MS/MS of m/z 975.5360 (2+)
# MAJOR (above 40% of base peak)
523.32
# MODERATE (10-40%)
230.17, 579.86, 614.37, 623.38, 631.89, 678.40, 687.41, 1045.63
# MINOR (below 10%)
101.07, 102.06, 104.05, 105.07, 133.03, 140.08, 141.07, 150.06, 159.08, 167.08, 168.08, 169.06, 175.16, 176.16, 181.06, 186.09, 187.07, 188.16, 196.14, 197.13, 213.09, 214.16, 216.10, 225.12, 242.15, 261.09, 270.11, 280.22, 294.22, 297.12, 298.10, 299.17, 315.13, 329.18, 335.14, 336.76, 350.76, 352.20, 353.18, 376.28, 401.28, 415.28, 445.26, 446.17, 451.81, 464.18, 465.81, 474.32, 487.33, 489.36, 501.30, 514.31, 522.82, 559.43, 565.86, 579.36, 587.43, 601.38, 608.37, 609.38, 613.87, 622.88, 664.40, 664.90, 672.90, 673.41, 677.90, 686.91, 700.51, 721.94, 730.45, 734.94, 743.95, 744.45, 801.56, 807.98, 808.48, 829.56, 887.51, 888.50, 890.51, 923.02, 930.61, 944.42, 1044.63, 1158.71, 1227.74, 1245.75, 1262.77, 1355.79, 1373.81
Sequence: (+229.16)-K(+229.16)LETDISQIQGEM
Confidence: 99%
Lower-ranked matches: n/a
Modifications: a TMT 6/10/11-plex tag on the N-terminus and a TMT 6/10/11-plex tag on K1 | Formula: C78[13C]8H146N18[15N]2O28S | Calculated monoisotopic mass: 1949.0545 Da | Precursor error: +1.5 ppm | Share of listed intensity explained: 45% | Bonds covered: 11 of 12 | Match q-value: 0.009 | Measured neutral mass: 1949.057 Da | Stretches of unproven order: G11-E12
Ion assignments:
m/z 150.06: y1
m/z 464.18: y4
m/z 587.43: b1
m/z 700.51: b2
m/z 829.56: b3
m/z 930.61: b4
m/z 1045.63: b5
m/z 1158.71: b6
m/z 579.86: b6²⁺
m/z 1245.75: b7
m/z 623.38: b7²⁺
m/z 1373.81: b8
m/z 687.41: b8²⁺
m/z 743.95: b9²⁺
m/z 807.98: b10²⁺
m/z 261.09: y2-H2O
m/z 446.17: y4-H2O
m/z 1227.74: b7-H2O
m/z 614.37: b7-H2O²⁺
m/z 1355.79: b8-H2O
m/z 678.40: b8-H2O²⁺
m/z 734.94: b9-H2O²⁺
m/z 559.43: a1
m/z 801.56: a3
m/z 297.12: QGE-H2O internal
m/z 299.17: IQG internal
m/z 315.13: QGE internal
m/z 329.18: ISQ internal
m/z 101.07: imm(Q)
m/z 102.06: imm(E)
m/z 104.05: imm(M)
m/z 230.17: intact tag
m/z 744.45: b9²⁺ M+1
m/z 808.48: b10²⁺ M+1

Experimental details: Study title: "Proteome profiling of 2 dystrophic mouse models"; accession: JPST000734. The sample analysed here came from Mus musculus. Experimental condition: strain: C57BL/6 background; material: tibialis anterior muscle; health: mixed: healthy and Duchenne muscular dystrophy models; multiplexed genotypes: wild type, mdx, mdx52 (3 mice each); fraction: IEF fraction 25. Peptides were produced with trypsin as the protease. Fragment spectra were generated by HCD and measured on Q Exactive.